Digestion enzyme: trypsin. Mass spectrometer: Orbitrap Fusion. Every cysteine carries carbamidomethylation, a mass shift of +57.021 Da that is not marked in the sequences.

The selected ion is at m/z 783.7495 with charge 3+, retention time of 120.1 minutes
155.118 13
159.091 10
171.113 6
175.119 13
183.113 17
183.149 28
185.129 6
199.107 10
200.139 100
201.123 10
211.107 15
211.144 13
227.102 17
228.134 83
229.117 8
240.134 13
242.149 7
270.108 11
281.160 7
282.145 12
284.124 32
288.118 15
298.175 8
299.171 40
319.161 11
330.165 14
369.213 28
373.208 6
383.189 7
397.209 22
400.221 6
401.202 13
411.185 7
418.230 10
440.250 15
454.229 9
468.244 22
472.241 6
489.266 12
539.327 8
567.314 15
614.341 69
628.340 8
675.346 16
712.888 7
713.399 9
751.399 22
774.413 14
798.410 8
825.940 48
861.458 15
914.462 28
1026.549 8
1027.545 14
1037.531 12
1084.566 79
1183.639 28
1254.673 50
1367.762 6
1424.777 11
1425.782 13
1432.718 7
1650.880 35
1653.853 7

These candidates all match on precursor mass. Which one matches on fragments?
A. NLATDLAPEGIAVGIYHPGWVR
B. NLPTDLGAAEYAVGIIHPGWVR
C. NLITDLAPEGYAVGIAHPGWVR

Option A.

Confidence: firm, 99%
Labelled peaks: imm(W) 159.091, GI internal 171.113, y_1 175.119, LA internal 185.129, PE-28 internal 199.107, a_2 200.139, DL-28 internal 201.123, b_2-17 211.107, PE internal 227.102, b_2 228.134, DL internal 229.117, GIA internal 242.149, ATD-18 internal 270.108, b_3-18 281.160, b_3-17 282.145, PEG internal 284.124, ATD internal 288.118, b_3 299.171, TDL internal 330.165, b_4-17 383.189, DLAP internal 397.209, b_4 400.221, LATD internal 401.202, PEGIA internal 468.244, PEGIAV internal 567.314, y_5 614.341, y_13^2+ 712.888, y_6 751.399, y_15^2+ 825.940, y_16^2+ 861.458, y_7 914.462, y_8 1027.545, y_9 1084.566, y_10 1183.639, y_11 1254.673, y_12 1367.762, y_13 1424.777, y_13 M+1 1425.782, y_15 1650.880
Probable co-eluting peptide: GVPISPFDGHGQPYHIAGSDASGIVWAVGDK, charge 4, m/z 784.38; its peaks: y_3 319.161, y_4 418.230, y_5 489.266, y_6 675.346, y_7 774.413